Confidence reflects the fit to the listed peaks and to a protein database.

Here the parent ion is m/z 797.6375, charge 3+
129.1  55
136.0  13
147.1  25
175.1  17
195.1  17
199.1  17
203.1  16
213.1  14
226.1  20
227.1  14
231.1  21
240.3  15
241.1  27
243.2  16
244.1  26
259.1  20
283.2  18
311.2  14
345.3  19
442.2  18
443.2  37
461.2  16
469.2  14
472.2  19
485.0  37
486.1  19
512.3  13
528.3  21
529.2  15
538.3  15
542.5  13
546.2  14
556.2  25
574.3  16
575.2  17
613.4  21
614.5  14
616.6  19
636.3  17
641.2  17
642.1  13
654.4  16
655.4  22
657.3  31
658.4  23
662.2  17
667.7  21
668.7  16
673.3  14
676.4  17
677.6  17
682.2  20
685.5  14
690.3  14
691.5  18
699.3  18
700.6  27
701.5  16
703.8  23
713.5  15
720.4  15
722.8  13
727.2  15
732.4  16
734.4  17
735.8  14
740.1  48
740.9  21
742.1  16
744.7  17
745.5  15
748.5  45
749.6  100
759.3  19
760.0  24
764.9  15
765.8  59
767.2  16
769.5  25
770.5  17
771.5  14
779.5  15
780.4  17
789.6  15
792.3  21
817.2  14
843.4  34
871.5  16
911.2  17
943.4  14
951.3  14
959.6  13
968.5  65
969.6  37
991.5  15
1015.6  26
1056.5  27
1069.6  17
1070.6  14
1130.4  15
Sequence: EESDIDQNQSDDGDTETS[+79.9663]PTK
ID confidence: fairly confident
Modified residues: phosphorylation on S18 | Molecular formula: C89H140N25O50P | Monoisotopic mass: 2389.8918 Da | Bonds covered: 9 of 20 | Source protein: Ras-specific guanine nucleotide-releasing factor 1 (RASGRF1, Q13972) | Neutral mass: 2389.891 Da | Order taken from the database: S3-D4, I5-D11, G13-D14, T15-E16, P19-T20
Ion assignments:
y(1)-H2O: 129.1
y(1): 147.1
b(2)-H2O: 241.1
b(2): 259.1
y(3): 345.3
b(4)-H2O: 443.2
b(4): 461.2
y(4): 512.3
y(5): 613.4
y(7): 843.4
y(9): 1015.6
y(10): 1130.4

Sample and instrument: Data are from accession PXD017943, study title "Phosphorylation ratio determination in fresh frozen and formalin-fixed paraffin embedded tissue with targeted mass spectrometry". Source organism: Homo sapiens. Sample details: material: fresh frozen brain tissue; clinical group: normal brain. Mass spectrometer: Orbitrap Fusion Lumos. Expect fragment mass errors of up to 0.5 m/z.